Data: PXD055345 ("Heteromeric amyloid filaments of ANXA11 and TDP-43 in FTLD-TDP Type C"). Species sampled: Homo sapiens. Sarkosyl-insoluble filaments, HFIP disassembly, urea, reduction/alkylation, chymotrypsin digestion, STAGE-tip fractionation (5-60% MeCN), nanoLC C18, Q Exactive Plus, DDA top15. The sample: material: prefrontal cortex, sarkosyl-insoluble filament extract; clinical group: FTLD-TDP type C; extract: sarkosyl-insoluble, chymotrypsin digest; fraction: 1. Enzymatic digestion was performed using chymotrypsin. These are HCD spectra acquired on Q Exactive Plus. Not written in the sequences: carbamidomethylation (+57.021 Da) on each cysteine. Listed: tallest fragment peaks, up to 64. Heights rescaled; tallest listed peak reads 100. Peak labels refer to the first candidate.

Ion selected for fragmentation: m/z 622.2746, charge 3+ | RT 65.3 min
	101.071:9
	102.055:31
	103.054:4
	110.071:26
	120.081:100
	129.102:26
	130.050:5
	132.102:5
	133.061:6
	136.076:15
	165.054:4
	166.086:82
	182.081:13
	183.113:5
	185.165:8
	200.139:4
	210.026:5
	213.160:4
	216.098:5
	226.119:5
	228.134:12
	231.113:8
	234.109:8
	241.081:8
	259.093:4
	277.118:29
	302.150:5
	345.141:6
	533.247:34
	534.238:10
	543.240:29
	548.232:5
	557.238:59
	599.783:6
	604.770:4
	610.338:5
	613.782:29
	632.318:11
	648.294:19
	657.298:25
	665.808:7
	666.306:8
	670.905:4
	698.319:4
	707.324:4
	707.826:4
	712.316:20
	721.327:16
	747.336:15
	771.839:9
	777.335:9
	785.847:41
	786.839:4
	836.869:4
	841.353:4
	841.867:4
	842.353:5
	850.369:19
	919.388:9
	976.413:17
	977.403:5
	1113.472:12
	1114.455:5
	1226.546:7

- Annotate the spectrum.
  166.086 [y1+], 533.247 [b4+], 632.318 [b5+], 747.336 [b6+], 919.388 [b8+], 976.413 [b9+], 1113.472 [b10+], 557.238 [b10++], 1226.546 [b11+], 613.782 [b11++], 657.298 [b12++], 721.327 [b13++], 785.847 [b14++], 850.369 [b15++], 277.118 [y2-H2O+], 548.232 [b10-H2O++], 604.770 [b11-H2O++], 648.294 [b12-H2O++], 712.316 [b13-H2O++], 777.335 [b14-NH3++], 216.098 [int. SQ], 241.081 [int. EE-H2O], 259.093 [int. EE], 345.141 [int. SQE], 101.071 [imm(Q)], 102.055 [imm(E)], 110.071 [imm(H)], 120.081 [imm(F)]

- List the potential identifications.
  1. RNFDVDGDGHISQEEF (confidence 0.99)